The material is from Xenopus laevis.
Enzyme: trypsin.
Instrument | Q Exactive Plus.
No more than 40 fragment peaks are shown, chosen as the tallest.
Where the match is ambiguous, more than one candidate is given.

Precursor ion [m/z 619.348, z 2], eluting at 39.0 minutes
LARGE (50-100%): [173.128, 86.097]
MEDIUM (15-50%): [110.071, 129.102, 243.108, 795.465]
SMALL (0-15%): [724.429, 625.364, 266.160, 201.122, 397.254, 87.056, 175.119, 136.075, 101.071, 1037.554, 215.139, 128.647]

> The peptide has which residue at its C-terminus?
The residue is lysine (K).

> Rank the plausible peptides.
SINQAVLDLHK
Estimated probability: 99%
Could also be: none

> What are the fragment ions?
86.097 [immonium L/I] | 87.056 [immonium N] | 101.071 [immonium Q] | 110.071 [immonium H] | 129.102 [y1-H2O] | 173.128 [a2] | 201.122 [b2] | 243.108 [internal-NQ] | 266.160 [y2-H2O] | 397.254 [y3] | 625.364 [y5] | 724.429 [y6] | 795.465 [y7] | 1037.554 [y9]

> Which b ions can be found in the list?
b2.

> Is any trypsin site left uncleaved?
None.

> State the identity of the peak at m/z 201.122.
That peak, m/z 201.122, is b2: the first 2 residues (SI), charge 1+.

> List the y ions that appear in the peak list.
y3, y5, y6, y7 and y9.